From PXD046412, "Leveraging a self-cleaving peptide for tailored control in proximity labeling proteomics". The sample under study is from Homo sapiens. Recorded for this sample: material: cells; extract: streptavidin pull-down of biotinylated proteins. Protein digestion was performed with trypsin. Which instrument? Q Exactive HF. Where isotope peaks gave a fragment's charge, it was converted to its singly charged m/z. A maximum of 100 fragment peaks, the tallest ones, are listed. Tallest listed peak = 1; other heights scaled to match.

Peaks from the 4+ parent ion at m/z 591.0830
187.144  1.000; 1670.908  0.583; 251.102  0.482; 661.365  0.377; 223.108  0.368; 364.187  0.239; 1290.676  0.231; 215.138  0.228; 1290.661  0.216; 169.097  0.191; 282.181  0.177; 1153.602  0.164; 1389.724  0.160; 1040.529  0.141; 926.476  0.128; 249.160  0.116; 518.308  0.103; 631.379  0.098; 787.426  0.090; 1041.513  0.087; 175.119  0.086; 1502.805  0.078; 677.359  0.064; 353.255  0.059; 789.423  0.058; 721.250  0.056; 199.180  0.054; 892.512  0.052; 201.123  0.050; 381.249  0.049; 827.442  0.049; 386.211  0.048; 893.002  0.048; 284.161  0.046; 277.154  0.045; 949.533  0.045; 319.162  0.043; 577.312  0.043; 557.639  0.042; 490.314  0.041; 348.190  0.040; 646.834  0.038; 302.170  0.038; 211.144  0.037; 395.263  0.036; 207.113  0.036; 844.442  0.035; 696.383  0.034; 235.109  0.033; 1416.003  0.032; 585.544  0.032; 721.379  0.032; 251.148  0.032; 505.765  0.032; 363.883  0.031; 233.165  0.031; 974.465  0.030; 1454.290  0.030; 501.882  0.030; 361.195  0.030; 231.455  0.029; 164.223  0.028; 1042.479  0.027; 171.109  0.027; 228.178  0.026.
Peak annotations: 169.097 (internal-PA); 175.119 (y(1)); 187.144 (a(2)); 201.123 (internal-LS); 211.144 (internal-LP); 215.138 (b(2)); 223.108 (internal-SY-CO); 249.160 (internal-YL-CO); 251.102 (internal-SY); 251.148 (internal-HI); 277.154 (internal-YL); 282.181 (internal-LPA); 284.161 (b(3)-H2O); 302.170 (b(3)); 364.187 (internal-LSY); 381.249 (internal-PAIV); 386.211 (y(6)-H2O++); 395.263 (internal-LLPA); 518.308 (internal-PAIVH); 557.639 (y(14)+++); 577.312 (y(9)++); 661.365 (y(5)); 787.426 (y(13)++); 789.423 (y(6)); 827.442 (y(14)-NH3++); 892.512 (y(15)++); 926.476 (y(7)); 1040.529 (y(8)); 1153.602 (y(9)); 1290.676 (y(10)); 1389.724 (y(11)); 1502.805 (y(12)); 1670.908 (y(14))
Proposed sequence: TLSYLLPAIVHINHQPFLER
Match confidence: 0.99
PTMs: none
Calculated mass: 2360.3005 Da
Precursor error: +1.0 ppm
Share of listed intensity explained: 79%
From protein: Probable ATP-dependent RNA helicase DDX5 (DDX5, P17844)